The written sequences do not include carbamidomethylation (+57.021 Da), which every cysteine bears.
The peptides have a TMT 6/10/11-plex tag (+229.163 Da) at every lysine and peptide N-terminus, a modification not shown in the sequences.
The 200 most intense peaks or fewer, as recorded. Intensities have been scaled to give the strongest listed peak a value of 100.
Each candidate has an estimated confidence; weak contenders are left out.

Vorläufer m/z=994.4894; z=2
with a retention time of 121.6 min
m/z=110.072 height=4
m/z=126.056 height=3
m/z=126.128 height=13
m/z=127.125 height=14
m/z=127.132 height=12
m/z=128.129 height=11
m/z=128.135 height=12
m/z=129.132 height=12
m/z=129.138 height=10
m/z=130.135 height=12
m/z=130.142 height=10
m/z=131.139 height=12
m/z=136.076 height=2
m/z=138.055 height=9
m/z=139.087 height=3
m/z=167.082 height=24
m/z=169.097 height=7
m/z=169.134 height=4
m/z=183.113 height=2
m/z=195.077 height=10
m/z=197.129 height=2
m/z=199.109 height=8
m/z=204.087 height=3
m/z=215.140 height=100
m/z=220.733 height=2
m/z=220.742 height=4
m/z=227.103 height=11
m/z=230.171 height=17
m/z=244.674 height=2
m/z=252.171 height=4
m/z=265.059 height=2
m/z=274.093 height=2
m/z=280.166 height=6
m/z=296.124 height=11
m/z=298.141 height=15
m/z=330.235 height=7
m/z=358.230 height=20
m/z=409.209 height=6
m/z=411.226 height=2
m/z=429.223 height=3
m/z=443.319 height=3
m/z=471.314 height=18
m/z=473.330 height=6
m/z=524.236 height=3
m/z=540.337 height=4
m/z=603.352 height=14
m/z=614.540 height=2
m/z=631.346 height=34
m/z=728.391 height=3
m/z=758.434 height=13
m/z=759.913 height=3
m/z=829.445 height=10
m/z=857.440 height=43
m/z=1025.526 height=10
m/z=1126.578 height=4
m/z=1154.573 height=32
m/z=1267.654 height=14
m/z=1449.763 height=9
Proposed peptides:
  QLCPEPAEILS[Phospho]PEPV | 99%
Modifications: phosphorylation on S11; Chemical formula: C82[13C]4H140N18[15N]O30PS; Theoretical neutral mass: 1986.9576 Da; Bonds covered: 9 of 14; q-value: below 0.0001; Order taken from the database: P6-A7, L10-E13, P14-V15
Matched peaks: reporter ion = 126.128, reporter ion = 127.125, reporter ion = 127.132, reporter ion = 128.129, reporter ion = 128.135, reporter ion = 129.132, reporter ion = 129.138, reporter ion = 130.135, reporter ion = 130.142, reporter ion = 131.139, PA internal = 169.097, y2-H2O = 197.129, PE-CO internal = 199.109, y2 = 215.140, PE internal = 227.103, whole tag = 230.171, S[Phospho]P internal = 265.059, EPA internal = 298.141, a1 = 330.235, b1 = 358.230, PAEI internal = 411.226, a2 = 443.319, b2 = 471.314, PEPAE internal = 524.236, a3 = 603.352, b3 = 631.346, b4 = 728.391, a5 = 829.445, b5 = 857.440, b7 = 1025.526, a8 = 1126.578, b8 = 1154.573, b9 = 1267.654, b11-H3PO4 = 1449.763

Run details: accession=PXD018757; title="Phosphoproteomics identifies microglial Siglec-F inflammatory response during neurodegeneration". Organism(s): Mus musculus. Sample conditions: method: TMT labelled, phosphopeptide enrichment, LC-MS/MS. Enzyme: trypsin. Ions fragmented via HCD.